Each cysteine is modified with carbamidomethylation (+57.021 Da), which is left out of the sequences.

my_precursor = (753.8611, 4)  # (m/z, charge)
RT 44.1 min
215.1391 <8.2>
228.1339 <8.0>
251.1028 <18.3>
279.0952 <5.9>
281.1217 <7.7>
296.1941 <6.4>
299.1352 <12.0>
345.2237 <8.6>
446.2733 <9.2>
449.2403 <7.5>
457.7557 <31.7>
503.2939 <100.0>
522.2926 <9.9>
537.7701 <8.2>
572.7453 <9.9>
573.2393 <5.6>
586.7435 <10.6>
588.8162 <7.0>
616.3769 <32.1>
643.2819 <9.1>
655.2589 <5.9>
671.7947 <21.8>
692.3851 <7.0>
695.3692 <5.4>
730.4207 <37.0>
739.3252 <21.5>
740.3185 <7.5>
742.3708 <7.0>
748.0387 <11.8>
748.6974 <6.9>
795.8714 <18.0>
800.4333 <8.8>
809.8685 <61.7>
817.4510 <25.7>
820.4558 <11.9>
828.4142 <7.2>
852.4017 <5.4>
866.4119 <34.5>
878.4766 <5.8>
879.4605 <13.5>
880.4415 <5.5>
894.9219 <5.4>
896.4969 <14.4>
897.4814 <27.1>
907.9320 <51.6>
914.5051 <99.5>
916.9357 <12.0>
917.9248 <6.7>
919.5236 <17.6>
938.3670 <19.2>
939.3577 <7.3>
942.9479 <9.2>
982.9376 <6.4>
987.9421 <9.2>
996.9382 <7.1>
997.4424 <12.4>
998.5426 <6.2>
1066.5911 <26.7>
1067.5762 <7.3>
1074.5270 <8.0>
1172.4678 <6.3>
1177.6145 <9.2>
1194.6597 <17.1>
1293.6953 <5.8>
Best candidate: (ac)-GWEFMWNERLGYILTCPSNLGTGLR, probability 0.90
Modified residues: acetylation on the N-terminus
Calculated mass: 3011.4422 Da
Explained intensity: 42%
Cleavages seen: 8 of 24
Observed mass: 3011.415 Da
Order taken from the database: G1-T15, G23-R25
Fragment matches: internal-NL at 228.1339, internal-PSN-H2O at 281.1217, internal-PSN at 299.1352, y3 at 345.2237, y4 at 446.2733, y9-NH3^2 at 449.2403, y9^2 at 457.7557, y5 at 503.2939, y10^2 at 537.7701, y6 at 616.3769, y7 at 730.4207, y8 at 817.4510, y9-H2O at 896.4969, y9-NH3 at 897.4814, y9 at 914.5051, y10 at 1074.5270
Looks chimeric with: LTVQFVQGIFVEK (2+, m/z 754.43): b2 at 215.1391, y4 at 522.2926, y7 at 820.4558, y8 at 919.5236, y9 at 1066.5911

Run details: Sample from Homo sapiens. Sample conditions: run type: fraction series; strain: Hep3B; material: cells; health: hepatocellular carcinoma; method: Q Exactive, data-dependent LC-MS/MS; fraction: fraction 18. MS/MS fragmentation: HCD.